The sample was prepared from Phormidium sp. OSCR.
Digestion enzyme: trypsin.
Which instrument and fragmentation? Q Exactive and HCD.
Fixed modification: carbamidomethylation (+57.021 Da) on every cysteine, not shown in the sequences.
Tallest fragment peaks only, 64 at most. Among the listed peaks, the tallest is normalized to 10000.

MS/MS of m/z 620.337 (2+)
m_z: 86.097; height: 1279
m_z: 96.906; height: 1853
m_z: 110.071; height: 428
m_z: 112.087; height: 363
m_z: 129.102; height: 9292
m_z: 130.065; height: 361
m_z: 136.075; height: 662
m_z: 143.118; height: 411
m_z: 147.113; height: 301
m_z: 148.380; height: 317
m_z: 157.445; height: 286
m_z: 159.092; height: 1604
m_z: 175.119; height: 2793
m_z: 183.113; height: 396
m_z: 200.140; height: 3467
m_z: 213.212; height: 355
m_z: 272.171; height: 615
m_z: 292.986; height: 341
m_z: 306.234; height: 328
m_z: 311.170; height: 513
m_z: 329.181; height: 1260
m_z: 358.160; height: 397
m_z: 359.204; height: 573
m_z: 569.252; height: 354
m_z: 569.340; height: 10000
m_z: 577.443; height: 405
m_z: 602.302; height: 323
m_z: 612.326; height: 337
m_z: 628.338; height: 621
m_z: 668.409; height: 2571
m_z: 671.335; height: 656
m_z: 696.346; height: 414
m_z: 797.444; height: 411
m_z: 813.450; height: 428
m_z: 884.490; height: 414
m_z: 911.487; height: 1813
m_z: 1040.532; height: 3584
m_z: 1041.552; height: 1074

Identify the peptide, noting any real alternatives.
- AKDNEIPISPR: near certain

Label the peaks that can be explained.
175.119 y1
272.171 y2
359.204 y3
569.340 y5
1040.532 y9
200.140 b2
671.335 b6
183.113 b2-NH3
86.097 L/I immonium
112.087 R-NH3 immonium

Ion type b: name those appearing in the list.
b2 and b6.

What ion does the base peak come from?
The ion observed at m/z 569.340 is y5. It represents the last 5 residues (PISPR), charge 1+.